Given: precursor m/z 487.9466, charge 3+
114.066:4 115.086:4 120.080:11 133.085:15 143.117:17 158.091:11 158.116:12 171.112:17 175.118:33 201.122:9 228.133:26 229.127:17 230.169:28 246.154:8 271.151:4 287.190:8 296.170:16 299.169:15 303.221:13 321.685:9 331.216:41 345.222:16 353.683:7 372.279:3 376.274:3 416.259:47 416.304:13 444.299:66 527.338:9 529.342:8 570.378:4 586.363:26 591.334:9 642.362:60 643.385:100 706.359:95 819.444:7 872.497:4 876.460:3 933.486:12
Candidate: [+229.1629]-TLM[+15.9949]N[+0.9840]LGGLAVAR
ID confidence: 0.99
Modified residues: a TMT 6/10/11-plex tag on the N-terminus, oxidation on M3 and deamidation on N4 | Formula: C60[13C]4H113N16[15N]O19S | Calculated mass: 1460.8224 Da | Precursor mass error: -3.0 ppm | Share of listed intensity explained: 86% | Bonds covered: 11 of 11 | Observed mass: 1460.818 Da | Residues whose order the peaks leave open: none
Annotation: 643.385 = y7, 706.359 = b4, 444.299 = b2, 642.362 = b4-CH4SO, 416.259 = y4, 331.216 = b1, 175.118 = y1, 230.169 = intact tag, 228.133 = LGG internal, 586.363 = y6, 171.112 = LG internal, 229.127 = y2-NH3, 143.117 = LG-CO internal, 345.222 = y3, 299.169 = GGLA internal, 416.304 = a2, 303.221 = a1, 933.486 = b7, 158.091 = y1-NH3, 527.338 = b3-CH4SO, 591.334 = b3, 246.154 = y2, 529.342 = y5, 819.444 = b5, 876.460 = b6

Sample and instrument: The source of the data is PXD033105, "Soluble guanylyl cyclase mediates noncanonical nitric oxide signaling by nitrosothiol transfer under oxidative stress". Species in the dataset: Mus musculus and Rattus norvegicus. Proteolytic enzyme: trypsin. Analysis was carried out on Q Exactive HF.